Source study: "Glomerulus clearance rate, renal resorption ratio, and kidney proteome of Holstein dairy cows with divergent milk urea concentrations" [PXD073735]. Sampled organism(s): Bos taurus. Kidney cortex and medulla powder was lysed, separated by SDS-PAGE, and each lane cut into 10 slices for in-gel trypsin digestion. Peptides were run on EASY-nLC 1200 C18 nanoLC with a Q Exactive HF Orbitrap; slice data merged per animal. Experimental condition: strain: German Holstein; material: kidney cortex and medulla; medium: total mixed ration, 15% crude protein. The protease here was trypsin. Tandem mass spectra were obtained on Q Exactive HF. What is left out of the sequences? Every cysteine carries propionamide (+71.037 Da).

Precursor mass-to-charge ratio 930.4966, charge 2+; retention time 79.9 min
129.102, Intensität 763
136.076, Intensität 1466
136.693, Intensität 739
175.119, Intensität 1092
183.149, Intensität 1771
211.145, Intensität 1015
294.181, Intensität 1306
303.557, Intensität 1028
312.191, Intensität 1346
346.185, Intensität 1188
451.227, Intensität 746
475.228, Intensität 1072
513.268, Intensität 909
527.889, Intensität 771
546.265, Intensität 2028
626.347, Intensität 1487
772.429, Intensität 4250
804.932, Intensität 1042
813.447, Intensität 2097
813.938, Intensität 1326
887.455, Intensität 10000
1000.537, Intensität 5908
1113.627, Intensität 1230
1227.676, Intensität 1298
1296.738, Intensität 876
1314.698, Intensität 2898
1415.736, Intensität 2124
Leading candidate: FSPLTSNLIN(+0.98)LLAENGR
Estimated probability: 0.99
PTMs: deamidation on N10; Elemental formula: C82H134N22O27; Error: -0.1 ppm; Bond coverage: 12 of 16; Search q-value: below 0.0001; Order taken from the database: F1-S2, P3-L4, N15-G16
Peak identities: 887.46 y8; 1000.54 y9; 772.43 y7; 1314.70 y12; 1415.74 y13; 813.45 y15++; 546.27 y5; 183.15 int(PL-CO); 626.35 int(PLTSNL); 312.19 int(PLT); 294.18 int(PLT-H2O); 1227.68 y11; 1113.63 y10; 346.19 y3; 175.12 y1; 475.23 y4; 804.93 y15-NH3++; 211.15 int(PL); 513.27 int(PLTSN); 1296.74 b12-H2O